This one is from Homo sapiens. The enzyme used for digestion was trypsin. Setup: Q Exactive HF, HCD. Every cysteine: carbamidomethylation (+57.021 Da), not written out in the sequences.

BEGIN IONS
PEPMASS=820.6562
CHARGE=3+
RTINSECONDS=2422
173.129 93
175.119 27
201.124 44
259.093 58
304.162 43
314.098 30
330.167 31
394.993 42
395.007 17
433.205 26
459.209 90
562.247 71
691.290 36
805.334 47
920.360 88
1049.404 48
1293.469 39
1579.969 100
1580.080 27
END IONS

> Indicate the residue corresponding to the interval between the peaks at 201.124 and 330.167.
The gap is 129.043, which matches glutamate (E), residue mass 129.043.

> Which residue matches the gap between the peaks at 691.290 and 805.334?
Difference 114.044, in line with asparagine (N) (residue mass 114.043).

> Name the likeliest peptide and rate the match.
* SIEEILADS[Phospho]EDEEDNEEEER, very strong, 99%

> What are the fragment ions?
175.12: y1 | 304.16: y2 | 433.21: y3 | 562.25: y4 | 691.29: y5 | 805.33: y6 | 920.36: y7 | 1049.40: y8 | 1293.47: y10 | 201.12: b2 | 330.17: b3 | 459.21: b4 | 173.13: a2 | 259.09: int EE

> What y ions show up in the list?
y1, y2, y3, y4, y5, y6, y7, y8 and y10.

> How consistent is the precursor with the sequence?
The mass error is +3.4 ppm, as the calculated m/z is 820.6534.